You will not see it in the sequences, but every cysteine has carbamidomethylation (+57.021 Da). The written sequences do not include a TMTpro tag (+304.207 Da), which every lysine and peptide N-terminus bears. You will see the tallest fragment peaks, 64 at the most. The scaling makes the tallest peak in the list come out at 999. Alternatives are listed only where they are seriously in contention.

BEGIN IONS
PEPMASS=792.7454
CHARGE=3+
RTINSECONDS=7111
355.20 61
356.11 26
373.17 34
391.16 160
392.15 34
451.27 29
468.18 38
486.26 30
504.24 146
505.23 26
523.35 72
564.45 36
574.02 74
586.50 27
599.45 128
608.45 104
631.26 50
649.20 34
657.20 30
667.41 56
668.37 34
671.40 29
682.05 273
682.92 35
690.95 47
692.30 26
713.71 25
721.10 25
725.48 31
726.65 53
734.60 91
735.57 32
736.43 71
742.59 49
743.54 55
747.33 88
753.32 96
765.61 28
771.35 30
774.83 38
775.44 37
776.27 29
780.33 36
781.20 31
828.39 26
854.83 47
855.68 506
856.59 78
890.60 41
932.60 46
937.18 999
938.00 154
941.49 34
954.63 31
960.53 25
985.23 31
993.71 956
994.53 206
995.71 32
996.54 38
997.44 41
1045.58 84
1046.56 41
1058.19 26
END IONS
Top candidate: TYYSLITSFSELYLPSST [90%]
Modified residues: only the fixed ones
Formula: C105[13C]7H167N19[15N]2O35
Theoretical neutral mass: 2375.2109 Da
Precursor mass error: +1.5 ppm
Backbone bonds with an ion: 8 of 17
Protein match: Enolase-phosphatase E1 (ENOPH1, Q9UHY7)
Protein positions: 244-261
Residues whose order the peaks leave open: T1-L5, T7-F9, P15-T18
Peak labels: 391.16 y4, 504.24 y5, 667.41 y6, 780.33 y7, 996.54 y9, 932.60 b5, 1045.58 b6, 734.60 b10(2+), 855.68 b12(2+), 937.18 b13(2+), 993.71 b14(2+), 373.17 y4-18, 486.26 y5-18, 682.05 b9-18(2+), 392.15 y4 iso1, 505.23 y5 iso1, 1046.56 b6 iso1

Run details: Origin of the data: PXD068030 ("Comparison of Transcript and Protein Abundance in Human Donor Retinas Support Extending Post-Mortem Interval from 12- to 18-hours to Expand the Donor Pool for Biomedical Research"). The sample analysed here came from Homo sapiens. Protease: trypsin. Instrument used: Orbitrap Eclipse. Fragmentation used: CID. Fragment tolerance: 0.5 m/z.